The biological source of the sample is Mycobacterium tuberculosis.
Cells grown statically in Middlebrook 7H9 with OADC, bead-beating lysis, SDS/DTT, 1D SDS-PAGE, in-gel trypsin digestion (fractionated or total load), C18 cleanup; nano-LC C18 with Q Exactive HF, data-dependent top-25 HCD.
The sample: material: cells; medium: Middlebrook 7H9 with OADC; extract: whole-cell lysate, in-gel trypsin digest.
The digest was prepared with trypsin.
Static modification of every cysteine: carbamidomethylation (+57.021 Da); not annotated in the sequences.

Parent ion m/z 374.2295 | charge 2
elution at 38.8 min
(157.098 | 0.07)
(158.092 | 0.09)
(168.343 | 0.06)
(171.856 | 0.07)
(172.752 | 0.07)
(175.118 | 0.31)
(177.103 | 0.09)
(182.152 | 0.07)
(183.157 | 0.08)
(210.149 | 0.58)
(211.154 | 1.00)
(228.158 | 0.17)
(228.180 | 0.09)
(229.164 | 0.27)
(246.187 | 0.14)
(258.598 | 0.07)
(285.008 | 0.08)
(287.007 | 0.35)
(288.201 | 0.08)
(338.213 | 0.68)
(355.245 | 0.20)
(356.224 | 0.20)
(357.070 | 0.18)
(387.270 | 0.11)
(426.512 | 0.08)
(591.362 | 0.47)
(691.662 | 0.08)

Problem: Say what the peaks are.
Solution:
mz,ion
157.098,b2
158.092,y1-NH3
175.118,y1
288.201,y2
387.270,y3
591.362,y5

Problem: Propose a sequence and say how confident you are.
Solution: GVGFVLR
Conf.: 0.95

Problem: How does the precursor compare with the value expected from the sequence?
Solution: The m/z calculates to 374.2292, so the error is +0.7 ppm.

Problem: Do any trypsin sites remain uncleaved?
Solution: None.

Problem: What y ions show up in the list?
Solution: y1, y2, y3 and y5.

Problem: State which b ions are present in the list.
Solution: b2.